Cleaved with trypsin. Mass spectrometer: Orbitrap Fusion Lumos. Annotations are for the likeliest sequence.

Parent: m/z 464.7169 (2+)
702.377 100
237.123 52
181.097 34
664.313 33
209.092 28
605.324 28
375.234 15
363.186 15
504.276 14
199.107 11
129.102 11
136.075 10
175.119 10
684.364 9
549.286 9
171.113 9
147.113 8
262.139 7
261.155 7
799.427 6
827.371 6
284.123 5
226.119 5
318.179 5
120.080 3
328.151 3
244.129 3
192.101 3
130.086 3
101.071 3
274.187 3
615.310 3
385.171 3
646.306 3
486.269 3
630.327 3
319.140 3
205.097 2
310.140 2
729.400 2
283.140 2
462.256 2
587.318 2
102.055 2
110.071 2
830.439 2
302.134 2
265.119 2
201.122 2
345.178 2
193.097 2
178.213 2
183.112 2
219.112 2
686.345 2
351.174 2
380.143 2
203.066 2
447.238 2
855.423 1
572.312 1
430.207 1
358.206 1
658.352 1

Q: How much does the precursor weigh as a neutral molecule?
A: The m/z less the proton mass (1.00728), all multiplied by 2, is 927.419 Da.

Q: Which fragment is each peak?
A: 237.123: a2, 664.313: y6, 363.186: y3, 129.102: y1-H2O, 136.075: imm. Y, 549.286: y5, 147.113: y1, 262.139: y2, 827.371: y7, 284.123: int. DSV-H2O, 244.129: y2-H2O, 130.086: y1-NH3, 646.306: y6-H2O, 462.256: y4, 302.134: int. DSV, 265.119: b2, 345.178: y3-H2O, 380.143: b3

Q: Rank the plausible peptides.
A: TYDSVTDK (99%)

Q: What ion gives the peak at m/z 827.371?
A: m/z 827.371 corresponds to y7, i.e. the last 7 residues (YDSVTDK), charge 1+.

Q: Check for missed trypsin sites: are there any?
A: No missed sites.

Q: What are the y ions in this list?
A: y1, y2, y3, y4, y5, y6 and y7.